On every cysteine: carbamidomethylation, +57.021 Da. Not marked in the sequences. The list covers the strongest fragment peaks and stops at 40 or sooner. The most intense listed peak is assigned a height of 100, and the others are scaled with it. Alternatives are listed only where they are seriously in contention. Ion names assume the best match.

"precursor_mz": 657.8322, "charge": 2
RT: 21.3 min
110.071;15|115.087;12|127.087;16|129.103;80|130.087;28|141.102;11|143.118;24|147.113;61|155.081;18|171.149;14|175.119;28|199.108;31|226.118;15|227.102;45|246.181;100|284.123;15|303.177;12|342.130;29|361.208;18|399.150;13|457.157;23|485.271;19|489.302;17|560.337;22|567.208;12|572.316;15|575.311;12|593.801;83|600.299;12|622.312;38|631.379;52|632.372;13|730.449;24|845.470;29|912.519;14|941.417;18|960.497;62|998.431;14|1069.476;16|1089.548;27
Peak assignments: 147.113 -> y1, 246.181 -> y2, 361.208 -> y3, 489.302 -> y4, 560.337 -> y5, 631.379 -> y6, 730.449 -> y7, 845.470 -> y8, 960.497 -> y9, 1089.548 -> y10, 593.801 -> y11++, 622.312 -> y12++, 226.118 -> b3, 1069.476 -> b11, 129.103 -> y1-H2O, 130.087 -> y1-NH3, 567.208 -> b6-H2O, 127.087 -> GP-CO internal, 155.081 -> GP internal, 199.108 -> PE-CO internal, 227.102 -> PE internal, 284.123 -> GPE internal, 342.130 -> PED internal, 399.150 -> GPED internal, 457.157 -> PEDD internal
Top hit: AGPEDDVAAKDVK (99%)
Modifications: none
Formula: C55H91N15O22
Calculated mass: 1313.6463 Da
Matched intensity: 79%

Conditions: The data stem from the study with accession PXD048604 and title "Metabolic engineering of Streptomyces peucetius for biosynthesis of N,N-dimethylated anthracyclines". The sample was sourced from Streptomyces peucetius subsp. caesius. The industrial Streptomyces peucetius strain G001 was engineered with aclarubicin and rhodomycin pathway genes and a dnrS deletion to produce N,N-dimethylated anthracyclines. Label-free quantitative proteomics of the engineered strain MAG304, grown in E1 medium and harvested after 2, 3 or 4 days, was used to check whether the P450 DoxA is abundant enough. Protease for the digest: trypsin. The spectra come from Q Exactive HF, and fragmentation was by HCD.